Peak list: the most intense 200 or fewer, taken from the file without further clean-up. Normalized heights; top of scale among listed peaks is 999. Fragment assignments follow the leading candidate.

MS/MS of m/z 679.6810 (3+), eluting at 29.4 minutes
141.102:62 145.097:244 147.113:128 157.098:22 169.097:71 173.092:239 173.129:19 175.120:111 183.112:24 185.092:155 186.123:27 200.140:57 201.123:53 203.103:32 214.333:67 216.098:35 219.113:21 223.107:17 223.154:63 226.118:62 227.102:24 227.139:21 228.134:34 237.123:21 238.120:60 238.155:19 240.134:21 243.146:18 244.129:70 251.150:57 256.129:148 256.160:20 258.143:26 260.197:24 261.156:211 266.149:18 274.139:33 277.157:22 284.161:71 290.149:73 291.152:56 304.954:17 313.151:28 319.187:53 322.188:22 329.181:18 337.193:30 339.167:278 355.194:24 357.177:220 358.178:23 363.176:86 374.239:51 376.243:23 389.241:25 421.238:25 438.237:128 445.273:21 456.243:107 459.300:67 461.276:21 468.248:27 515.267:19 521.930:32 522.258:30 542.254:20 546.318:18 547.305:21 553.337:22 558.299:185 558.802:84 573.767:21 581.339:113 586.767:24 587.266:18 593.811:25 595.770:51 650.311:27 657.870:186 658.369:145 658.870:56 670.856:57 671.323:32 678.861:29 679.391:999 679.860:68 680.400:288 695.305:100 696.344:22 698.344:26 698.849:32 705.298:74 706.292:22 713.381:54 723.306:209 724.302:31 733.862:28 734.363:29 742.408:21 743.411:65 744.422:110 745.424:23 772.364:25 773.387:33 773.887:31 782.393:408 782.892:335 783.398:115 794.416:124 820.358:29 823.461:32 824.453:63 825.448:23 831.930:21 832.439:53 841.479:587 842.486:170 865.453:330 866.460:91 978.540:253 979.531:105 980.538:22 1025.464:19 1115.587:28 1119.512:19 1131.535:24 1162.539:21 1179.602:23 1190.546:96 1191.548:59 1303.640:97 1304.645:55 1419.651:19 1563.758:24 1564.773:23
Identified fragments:
* 147.113 = y1
* 261.156 = y2
* 374.239 = y3
* 445.273 = y4
* 546.318 = y5
* 744.422 = y7
* 841.479 = y8
* 421.238 = y8 2+
* 978.540 = y9
* 1179.602 = y11
* 698.344 = y13 2+
* 733.862 = y14 2+
* 1563.758 = y15
* 782.393 = y15 2+
* 831.930 = y16 2+
* 173.092 = b2
* 274.139 = b3
* 243.146 = y2-H2O
* 244.129 = y2-NH3
* 823.461 = y8-H2O
* 824.453 = y8-NH3
* 773.387 = y15-H2O 2+
* 256.129 = b3-H2O
* 357.177 = b4-H2O
* 456.243 = b5-H2O
* 145.097 = a2
* 141.102 = internal PA-CO
* 169.097 = internal PA
* 173.129 = internal TV-CO
* 183.112 = internal TV-H2O
* 185.092 = internal TT-H2O
* 200.140 = internal IN-CO
* 201.123 = internal TV
* 203.103 = internal TT
* 228.134 = internal IN
* 355.194 = internal VPAS
* 468.248 = internal PPTTA
* 358.178 = b4-H2O iso1
* 698.849 = y13 2+ iso1
* 734.363 = y14 2+ iso1
* 745.424 = y7 iso1
* 773.887 = y15-H2O 2+ iso1
* 782.892 = y15 2+ iso1
* 783.398 = y15 2+ iso2
* 842.486 = y8 iso1
* 1564.773 = y15 iso1
Call: TATTVPASENSHPPTTAINK
Est. probability: 0.99
Alternative assignments: n/a
PTMs: none
Chemical formula: C86H141N25O32
Monoisotopic mass: 2036.0174 Da
Cleavages seen: 15 of 19
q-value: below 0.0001
Protein match: Serine/threonine protein phosphatase 2A regulatory subunit (DPMN_096078, A0A9D4L8K3)
Location: 37-56
Species: Dreissena polymorpha
Neutral mass: 2036.021 Da
Order not fixed by the main ion series: T1-A2, S8-E9, N10-S11, P14-T15

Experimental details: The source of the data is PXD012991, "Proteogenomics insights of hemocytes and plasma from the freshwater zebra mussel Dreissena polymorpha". Sample origin: Dreissena polymorpha. Digestion enzyme: trypsin. The mass spectrometer used for acquisition was Q Exactive.